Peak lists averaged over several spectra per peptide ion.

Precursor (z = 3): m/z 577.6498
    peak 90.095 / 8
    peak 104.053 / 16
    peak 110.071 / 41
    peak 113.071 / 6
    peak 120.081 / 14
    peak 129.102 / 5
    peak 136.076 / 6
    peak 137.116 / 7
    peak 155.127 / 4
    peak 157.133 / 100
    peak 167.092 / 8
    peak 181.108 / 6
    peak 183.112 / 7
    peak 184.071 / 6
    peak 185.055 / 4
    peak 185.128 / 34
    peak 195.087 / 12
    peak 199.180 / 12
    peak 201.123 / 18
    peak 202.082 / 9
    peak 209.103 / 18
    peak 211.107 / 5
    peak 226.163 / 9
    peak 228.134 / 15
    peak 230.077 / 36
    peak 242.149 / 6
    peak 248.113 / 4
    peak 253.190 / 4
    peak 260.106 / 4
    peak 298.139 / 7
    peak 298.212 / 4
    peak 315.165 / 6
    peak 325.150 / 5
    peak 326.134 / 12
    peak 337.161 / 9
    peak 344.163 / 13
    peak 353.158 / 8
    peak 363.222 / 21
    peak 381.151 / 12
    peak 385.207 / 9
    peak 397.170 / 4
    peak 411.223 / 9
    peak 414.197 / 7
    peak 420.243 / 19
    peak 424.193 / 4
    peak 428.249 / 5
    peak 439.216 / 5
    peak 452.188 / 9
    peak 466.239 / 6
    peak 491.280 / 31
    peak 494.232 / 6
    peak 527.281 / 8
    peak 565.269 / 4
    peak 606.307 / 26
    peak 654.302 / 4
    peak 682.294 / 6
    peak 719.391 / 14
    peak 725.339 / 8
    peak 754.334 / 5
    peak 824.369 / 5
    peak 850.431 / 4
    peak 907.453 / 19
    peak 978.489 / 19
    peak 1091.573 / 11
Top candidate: AIINDILAGMLDAGHAK[Label:13C(6)15N(2)] (99%)
PTMs: a heavy SILAC label on K17
Elemental formula: C69[13C]6H127N19[15N]2O23S
Theoretical neutral mass: 1729.9276 Da
Cleavages seen: 14 of 16
From protein: UDP-N-acetylmuramoyl-L-alanyl-D-glutamate--2,6-diaminopimelate ligase (murE, P22188)
Organism: Escherichia coli
Annotated peaks:
    peak 90.095 / 8 = unassigned
    peak 104.053 / 16 = immonium M
    peak 110.071 / 41 = immonium H
    peak 113.071 / 6 = unassigned
    peak 120.081 / 14 = unassigned
    peak 129.102 / 5 = unassigned
    peak 136.076 / 6 = unassigned
    peak 137.116 / 7 = y1-H2O
    peak 155.127 / 4 = y1
    peak 157.133 / 100 = a2
    peak 167.092 / 8 = internal GH-CO
    peak 181.108 / 6 = internal HA-CO
    peak 183.112 / 7 = unassigned
    peak 184.071 / 6 = unassigned
    peak 185.055 / 4 = unassigned
    peak 185.128 / 34 = b2
    peak 195.087 / 12 = internal GH
    peak 199.180 / 12 = unassigned
    peak 201.123 / 18 = unassigned
    peak 202.082 / 9 = internal ND-CO
    peak 209.103 / 18 = internal HA
    peak 211.107 / 5 = unassigned
    peak 226.163 / 9 = y2
    peak 228.134 / 15 = internal IN
    peak 230.077 / 36 = internal ND
    peak 242.149 / 6 = internal LAG
    peak 248.113 / 4 = unassigned
    peak 253.190 / 4 = unassigned
    peak 260.106 / 4 = internal AGM
    peak 298.139 / 7 = unassigned
    peak 298.212 / 4 = b3
    peak 315.165 / 6 = unassigned
    peak 325.150 / 5 = unassigned
    peak 326.134 / 12 = unassigned
    peak 337.161 / 9 = internal AGHA
    peak 344.163 / 13 = unassigned
    peak 353.158 / 8 = unassigned
    peak 363.222 / 21 = y3
    peak 381.151 / 12 = internal DAGH
    peak 385.207 / 9 = unassigned
    peak 397.170 / 4 = unassigned
    peak 411.223 / 9 = unassigned
    peak 414.197 / 7 = unassigned
    peak 420.243 / 19 = y4
    peak 424.193 / 4 = unassigned
    peak 428.249 / 5 = unassigned
    peak 439.216 / 5 = unassigned
    peak 452.188 / 9 = unassigned
    peak 466.239 / 6 = unassigned
    peak 491.280 / 31 = y5
    peak 494.232 / 6 = unassigned
    peak 527.281 / 8 = b5
    peak 565.269 / 4 = unassigned
    peak 606.307 / 26 = y6
    peak 654.302 / 4 = unassigned
    peak 682.294 / 6 = unassigned
    peak 719.391 / 14 = y7
    peak 725.339 / 8 = unassigned
    peak 754.334 / 5 = unassigned
    peak 824.369 / 5 = unassigned
    peak 850.431 / 4 = y8
    peak 907.453 / 19 = y9
    peak 978.489 / 19 = y10
    peak 1091.573 / 11 = y11

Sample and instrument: Organism(s): Escherichia coli. The spectra were recorded with HCD fragmentation.